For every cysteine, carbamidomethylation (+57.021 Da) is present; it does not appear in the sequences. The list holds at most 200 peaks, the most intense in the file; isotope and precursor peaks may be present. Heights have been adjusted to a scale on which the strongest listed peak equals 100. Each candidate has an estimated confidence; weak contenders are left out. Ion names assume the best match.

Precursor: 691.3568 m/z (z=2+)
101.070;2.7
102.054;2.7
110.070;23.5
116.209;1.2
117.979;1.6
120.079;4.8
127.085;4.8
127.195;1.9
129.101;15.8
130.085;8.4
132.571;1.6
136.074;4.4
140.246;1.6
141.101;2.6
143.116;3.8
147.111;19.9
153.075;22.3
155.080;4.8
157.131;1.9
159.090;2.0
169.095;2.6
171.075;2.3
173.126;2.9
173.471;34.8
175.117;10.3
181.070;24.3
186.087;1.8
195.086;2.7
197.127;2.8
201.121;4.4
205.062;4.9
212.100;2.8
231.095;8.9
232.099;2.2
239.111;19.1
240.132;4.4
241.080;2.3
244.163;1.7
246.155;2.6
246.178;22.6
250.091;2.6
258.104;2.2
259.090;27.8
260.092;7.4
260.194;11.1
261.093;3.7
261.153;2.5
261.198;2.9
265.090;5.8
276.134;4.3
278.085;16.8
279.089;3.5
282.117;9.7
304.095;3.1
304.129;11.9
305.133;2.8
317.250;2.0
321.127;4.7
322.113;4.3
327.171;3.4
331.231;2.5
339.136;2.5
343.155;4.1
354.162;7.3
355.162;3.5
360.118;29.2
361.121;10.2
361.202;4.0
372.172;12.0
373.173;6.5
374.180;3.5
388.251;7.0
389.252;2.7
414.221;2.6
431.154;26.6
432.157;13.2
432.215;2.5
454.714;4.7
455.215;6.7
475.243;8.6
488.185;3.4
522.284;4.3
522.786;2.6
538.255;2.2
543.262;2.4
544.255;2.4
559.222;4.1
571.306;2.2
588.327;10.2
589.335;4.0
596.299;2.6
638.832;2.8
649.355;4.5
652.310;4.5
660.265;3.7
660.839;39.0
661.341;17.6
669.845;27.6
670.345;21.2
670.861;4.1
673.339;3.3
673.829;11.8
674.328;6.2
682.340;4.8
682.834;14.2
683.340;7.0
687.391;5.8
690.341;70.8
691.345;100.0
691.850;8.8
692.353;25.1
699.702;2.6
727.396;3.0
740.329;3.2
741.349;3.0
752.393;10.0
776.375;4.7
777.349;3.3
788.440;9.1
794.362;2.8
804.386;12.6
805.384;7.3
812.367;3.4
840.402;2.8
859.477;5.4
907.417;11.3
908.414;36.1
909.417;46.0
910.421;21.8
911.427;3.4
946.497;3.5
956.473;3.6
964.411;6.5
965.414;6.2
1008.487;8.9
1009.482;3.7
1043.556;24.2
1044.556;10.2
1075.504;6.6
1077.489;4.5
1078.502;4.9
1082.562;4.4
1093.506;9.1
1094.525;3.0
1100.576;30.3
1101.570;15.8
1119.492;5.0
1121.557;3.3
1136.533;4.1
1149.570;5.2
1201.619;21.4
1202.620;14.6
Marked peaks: 110.07 immonium H, 129.10 y1-18, 130.09 y1-17, 147.11 y1, 153.08 a1, 181.07 b1, 246.18 y2, 282.12 b2, 321.13 b3-18, 339.14 b3, 343.16 internal-LND, 361.20 y3, 475.24 y4, 522.28 y10^2, 522.79 y10^2+i, 571.31 y5-17, 588.33 y5, 589.34 y5+i, 682.34 prec-18^2, 682.83 prec-17^2, 683.34 prec-17^2+i, 687.39 y6, 691.35 prec^2, 691.85 prec^2+i, 788.44 y7, 794.36 b8, 859.48 y8, 946.50 y9, 1043.56 y10, 1044.56 y10+i, 1082.56 y11-18, 1100.58 y11, 1101.57 y11+i, 1119.49 b11-17, 1136.53 b11, 1201.62 y12, 1202.62 y12+i
Proposed peptides:
  [Carbamyl]-HTGPSATVLNDVK - probable, 90%
Molecular formula: C58H96N18O21
Monoisotopic mass: 1380.6997 Da
Bond coverage: 12 of 12
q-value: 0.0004
Protein: Protein disulfide-isomerase (H4Q32_005533, A0ABQ8N100)
Residues whose order the peaks leave open: none

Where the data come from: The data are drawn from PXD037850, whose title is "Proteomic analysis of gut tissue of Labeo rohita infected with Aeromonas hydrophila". Sample source (organism): Labeo rohita. The sample: material: intestine tissue; treatment: vehicle (PBS injection); time: 48 hours post infection. Proteins were digested with trypsin. Fragment spectra were generated by HCD and measured on Orbitrap Fusion.